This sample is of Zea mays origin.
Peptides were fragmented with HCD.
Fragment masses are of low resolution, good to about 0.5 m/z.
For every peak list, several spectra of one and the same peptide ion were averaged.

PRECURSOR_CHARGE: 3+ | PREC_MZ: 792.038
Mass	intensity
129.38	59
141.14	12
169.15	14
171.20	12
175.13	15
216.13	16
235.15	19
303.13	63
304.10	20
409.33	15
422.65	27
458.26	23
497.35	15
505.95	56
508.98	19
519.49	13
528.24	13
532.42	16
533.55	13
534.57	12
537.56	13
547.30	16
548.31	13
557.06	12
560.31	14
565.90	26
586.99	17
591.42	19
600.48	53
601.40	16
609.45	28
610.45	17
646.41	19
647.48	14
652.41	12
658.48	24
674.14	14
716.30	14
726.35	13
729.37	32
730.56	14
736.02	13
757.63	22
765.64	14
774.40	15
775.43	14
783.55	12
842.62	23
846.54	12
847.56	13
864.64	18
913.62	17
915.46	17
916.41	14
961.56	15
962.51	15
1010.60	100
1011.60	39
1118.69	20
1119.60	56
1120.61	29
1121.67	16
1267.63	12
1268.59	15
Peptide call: HPNHENDATGGSFPALAGHSMVK [0.99]
Calculated monoisotopic mass: 2373.0920 Da
Bond coverage: 13 of 22
Order not fixed by the main ion series: H1-P2, H4-D7, L16-A17, H19-K23
Fragment matches: [(175.13, "b3^2"), (235.15, "b2"), (422.65, "b7^2"), (458.26, "b8^2 or a4"), (505.95, "y10^2"), (508.98, "b9^2"), (537.56, "b10^2"), (565.90, "b11^2"), (600.48, "b12-H2O^2"), (601.40, "y5"), (609.45, "b12^2"), (658.48, "y6"), (729.37, "b6 or y7"), (842.62, "y8"), (913.62, "y9"), (915.46, "b8"), (1010.60, "y10"), (1011.60, "y10+i")]